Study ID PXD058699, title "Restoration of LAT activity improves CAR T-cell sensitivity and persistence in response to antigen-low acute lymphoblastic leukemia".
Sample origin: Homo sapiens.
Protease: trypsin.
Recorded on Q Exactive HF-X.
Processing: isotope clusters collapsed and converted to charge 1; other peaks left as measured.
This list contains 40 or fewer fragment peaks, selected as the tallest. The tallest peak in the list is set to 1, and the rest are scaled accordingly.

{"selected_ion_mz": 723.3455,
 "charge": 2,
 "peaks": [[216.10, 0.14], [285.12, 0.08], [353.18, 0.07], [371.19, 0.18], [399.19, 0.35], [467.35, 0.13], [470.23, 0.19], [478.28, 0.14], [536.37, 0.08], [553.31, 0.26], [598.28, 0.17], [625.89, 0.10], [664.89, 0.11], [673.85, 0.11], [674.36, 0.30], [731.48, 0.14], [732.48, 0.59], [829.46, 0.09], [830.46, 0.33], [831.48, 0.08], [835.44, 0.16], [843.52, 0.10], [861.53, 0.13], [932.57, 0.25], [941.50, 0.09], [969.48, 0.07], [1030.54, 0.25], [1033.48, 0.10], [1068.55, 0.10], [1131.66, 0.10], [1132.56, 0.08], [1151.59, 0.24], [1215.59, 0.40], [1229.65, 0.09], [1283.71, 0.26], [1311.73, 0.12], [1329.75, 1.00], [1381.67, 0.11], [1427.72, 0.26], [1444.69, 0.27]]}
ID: K(+4)T(ph)VSFSSM(ox)PTEK(+4), 85%
PTMs: a SILAC label on K1, phosphorylation on T2, oxidation on M8 and a SILAC label on K12
Elemental formula: C58H89[2H]8N14O24PS
Monoisotopic mass: 1444.6761 Da
Error: +0.3 ppm
Intensity explained: 15%
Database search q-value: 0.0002
Organism: Homo sapiens
Observed mass: 1444.676 Da
Stretches of unproven order: K1-T2, S4-M8, P9-K12
Assignments: 478.28 -> y4 | 674.36 -> prec-H3PO4^2 | 969.48 -> y9-CH4SO | 1033.48 -> y9 | 1068.55 -> b10-H3PO4 | 1132.56 -> y10 | 1215.59 -> y11-H3PO4